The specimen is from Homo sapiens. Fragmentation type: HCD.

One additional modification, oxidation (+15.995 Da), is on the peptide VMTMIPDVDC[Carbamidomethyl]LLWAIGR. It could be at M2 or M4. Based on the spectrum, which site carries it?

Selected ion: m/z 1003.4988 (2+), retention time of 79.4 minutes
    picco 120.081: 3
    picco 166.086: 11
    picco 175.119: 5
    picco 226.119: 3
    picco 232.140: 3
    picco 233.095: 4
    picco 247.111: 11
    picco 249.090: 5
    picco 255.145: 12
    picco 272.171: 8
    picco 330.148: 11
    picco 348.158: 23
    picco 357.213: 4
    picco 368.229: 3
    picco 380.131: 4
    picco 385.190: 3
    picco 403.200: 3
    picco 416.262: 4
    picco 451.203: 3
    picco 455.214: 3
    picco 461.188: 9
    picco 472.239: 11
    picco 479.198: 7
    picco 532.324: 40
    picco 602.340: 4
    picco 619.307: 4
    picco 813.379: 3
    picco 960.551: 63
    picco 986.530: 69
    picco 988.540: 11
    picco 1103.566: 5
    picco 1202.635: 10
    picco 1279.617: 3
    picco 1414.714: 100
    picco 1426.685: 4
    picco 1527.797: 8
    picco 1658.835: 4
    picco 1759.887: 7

Agreement with b2 at 247.111, b3 at 348.158 and y15 at 1759.887 is found for M2 but not for M4. Site: M2. Peptide: VM[Oxidation]TMIPDVDC[Carbamidomethyl]LLWAIGR.

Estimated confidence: almost certain
Assigned peaks:
y1 175.119
y2 232.140
y4 416.262
y5 602.340
y8 988.540
y9 1103.566
y10 1202.635
y12 1414.714
y13 1527.797
y14 1658.835
y15 1759.887
b2 247.111
b3 348.158
b4 479.198
b3-H2O 330.148
b4-H2O 461.188
a4 451.203
int TM 233.095
int M[Oxidation]T 249.090
int M[Oxidation]TM 380.131